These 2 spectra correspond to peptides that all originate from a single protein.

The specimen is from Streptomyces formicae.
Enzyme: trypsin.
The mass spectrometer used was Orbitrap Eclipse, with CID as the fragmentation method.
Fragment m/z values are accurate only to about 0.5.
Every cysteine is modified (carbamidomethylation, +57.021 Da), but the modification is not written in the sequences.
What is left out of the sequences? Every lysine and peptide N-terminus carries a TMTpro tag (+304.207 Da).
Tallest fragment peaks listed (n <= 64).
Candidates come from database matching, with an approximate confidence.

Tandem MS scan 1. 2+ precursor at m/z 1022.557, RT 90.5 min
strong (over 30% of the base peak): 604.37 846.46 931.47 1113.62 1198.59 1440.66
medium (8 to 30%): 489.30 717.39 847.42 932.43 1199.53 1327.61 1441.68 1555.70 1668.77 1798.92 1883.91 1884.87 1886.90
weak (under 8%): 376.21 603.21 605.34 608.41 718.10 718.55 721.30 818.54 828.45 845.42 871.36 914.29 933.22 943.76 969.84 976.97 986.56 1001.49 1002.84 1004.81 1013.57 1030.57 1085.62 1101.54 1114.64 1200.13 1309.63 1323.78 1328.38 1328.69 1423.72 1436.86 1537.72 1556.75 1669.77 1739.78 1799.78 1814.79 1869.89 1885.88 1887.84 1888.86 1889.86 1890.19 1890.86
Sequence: ALDLEPAVPILSCDAR 99%
Marked peaks:
1198.59	y11
846.46	b5
1440.66	y13
931.47	y8
604.37	b3
1113.62	b8
1199.53	y11 M+1
1327.61	y12
1441.68	y13 M+1
1555.70	y14
717.39	b4
1798.92	b14
1668.77	y15
932.43	y8 M+1
847.42	b5 M+1
489.30	b2
1114.64	b8 M+1
376.21	b1
1669.77	y15 M+1
818.54	a5
1556.75	y14 M+1
721.30	y6
605.34	b3 M+1
1030.57	y9
1323.78	b10
986.56	a7
1436.86	b11
1309.63	y12-H2O
1799.78	b14 M+1
1101.54	y10
1085.62	a8
1537.72	y14-H2O
828.45	b5-H2O
1423.72	y13-NH3
1869.89	b15

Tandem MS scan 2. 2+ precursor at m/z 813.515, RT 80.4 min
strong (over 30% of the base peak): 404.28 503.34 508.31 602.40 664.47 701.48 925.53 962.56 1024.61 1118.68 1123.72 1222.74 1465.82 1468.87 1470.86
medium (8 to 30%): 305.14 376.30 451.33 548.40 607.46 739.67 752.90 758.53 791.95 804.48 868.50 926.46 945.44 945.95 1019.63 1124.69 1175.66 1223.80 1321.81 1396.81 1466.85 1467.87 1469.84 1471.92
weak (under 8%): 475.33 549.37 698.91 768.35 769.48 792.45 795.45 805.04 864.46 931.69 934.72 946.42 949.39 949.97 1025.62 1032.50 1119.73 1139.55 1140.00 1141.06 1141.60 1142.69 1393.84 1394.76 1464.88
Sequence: VVVVGGFGVGK 99%
Marked peaks:
925.53	y7
1222.74	y10
701.48	b4
404.28	b1
602.40	b3
1123.72	y9
1024.61	y8
508.31	y2
503.34	b2
1118.68	b9
664.47	y4
962.56	b7
868.50	y6
758.53	b5
804.48	prec-H2O++
1175.66	b10
1019.63	b8
376.30	a1
451.33	y1
1223.80	y10 M+1
1124.69	y9 M+1
926.46	y7 M+1
607.46	y3
1025.62	y8 M+1
1119.73	b9 M+1
475.33	a2

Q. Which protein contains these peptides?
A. Putative ATP/GTP-binding protein (KY5_1427c, A0A291Q4M4).

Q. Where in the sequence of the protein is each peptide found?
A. VVVVGGFGVGK (31-41), ALDLEPAVPILSCDAR (168-183).

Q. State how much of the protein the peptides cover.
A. Out of 207 residues, 27; that is 13%.